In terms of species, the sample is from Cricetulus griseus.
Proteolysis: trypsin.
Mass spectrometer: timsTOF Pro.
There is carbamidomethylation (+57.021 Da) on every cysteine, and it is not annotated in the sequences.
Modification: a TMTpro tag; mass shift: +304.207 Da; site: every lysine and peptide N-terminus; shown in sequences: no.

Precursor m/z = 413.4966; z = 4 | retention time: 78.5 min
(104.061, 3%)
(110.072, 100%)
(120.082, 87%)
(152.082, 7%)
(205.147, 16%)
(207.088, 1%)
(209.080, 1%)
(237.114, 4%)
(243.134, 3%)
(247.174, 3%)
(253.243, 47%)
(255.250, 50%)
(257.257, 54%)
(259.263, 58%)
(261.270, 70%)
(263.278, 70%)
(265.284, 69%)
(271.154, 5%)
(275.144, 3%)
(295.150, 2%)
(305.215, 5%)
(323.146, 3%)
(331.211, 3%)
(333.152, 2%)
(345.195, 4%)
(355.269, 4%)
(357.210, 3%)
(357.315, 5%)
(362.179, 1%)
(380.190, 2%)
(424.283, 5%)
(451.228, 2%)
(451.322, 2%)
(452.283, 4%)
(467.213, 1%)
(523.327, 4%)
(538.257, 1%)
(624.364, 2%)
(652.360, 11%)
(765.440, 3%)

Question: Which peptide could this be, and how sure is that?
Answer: FAELHSPNK
Certainty: 85%

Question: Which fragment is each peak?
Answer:
m/z 110.072: H immonium
m/z 120.082: F immonium
m/z 652.360: b3
m/z 424.283: a1
m/z 305.215: tag ion
m/z 523.327: b2
m/z 452.283: b1
m/z 765.440: b4
m/z 380.190: ELH internal
m/z 451.228: AELH internal
m/z 624.364: a3
m/z 451.322: y1

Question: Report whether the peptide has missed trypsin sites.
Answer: Count: 0.

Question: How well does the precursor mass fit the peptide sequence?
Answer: Since the calculated m/z is 413.4919, the error works out to +11.3 ppm.

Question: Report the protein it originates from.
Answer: Cytosolic non-specific dipeptidase (Cndp2, G3I692), residues 365 to 373.